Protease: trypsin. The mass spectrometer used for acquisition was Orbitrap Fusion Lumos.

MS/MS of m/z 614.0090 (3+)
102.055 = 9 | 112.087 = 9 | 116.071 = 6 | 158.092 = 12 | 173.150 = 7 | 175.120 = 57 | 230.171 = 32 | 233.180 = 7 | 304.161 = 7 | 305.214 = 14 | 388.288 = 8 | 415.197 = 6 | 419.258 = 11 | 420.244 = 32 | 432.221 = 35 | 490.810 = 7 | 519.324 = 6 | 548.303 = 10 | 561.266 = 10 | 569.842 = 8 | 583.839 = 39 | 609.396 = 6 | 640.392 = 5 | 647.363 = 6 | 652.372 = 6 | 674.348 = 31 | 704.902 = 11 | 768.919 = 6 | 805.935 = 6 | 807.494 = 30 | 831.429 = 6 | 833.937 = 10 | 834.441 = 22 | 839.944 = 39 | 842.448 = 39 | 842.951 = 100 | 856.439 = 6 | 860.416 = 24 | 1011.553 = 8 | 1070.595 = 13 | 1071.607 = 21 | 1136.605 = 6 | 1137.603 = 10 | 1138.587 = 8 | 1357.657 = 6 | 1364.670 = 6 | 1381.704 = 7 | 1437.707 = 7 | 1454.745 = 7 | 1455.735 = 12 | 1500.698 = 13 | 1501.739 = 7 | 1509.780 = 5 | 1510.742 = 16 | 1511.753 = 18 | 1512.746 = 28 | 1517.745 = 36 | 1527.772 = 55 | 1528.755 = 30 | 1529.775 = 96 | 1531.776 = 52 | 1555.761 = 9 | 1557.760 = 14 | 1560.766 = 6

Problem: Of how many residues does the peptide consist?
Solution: Residues: 10.

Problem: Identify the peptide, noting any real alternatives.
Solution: (+304.21)-NEK(+304.21)GEIEQER (99%)

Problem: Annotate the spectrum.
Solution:
y1 +R	175.120
y2 +E	304.161
y3 +Q	432.221
y4 +E	561.266
y5 +I	674.348
y7 +GE	860.416
b1 +(+304.21)-N	419.258
b2 +E	548.303
b3^2 +K(+304.21)	490.810
b4^2 +G	519.324
b5^2 +E	583.839
b7^2 +IE	704.902
b8^2 +Q	768.919
y1-17	158.092
y3-17	415.197
imm. E	102.055
imm. R-17	112.087
tag ion	305.214

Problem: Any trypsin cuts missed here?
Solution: 1, located after K3.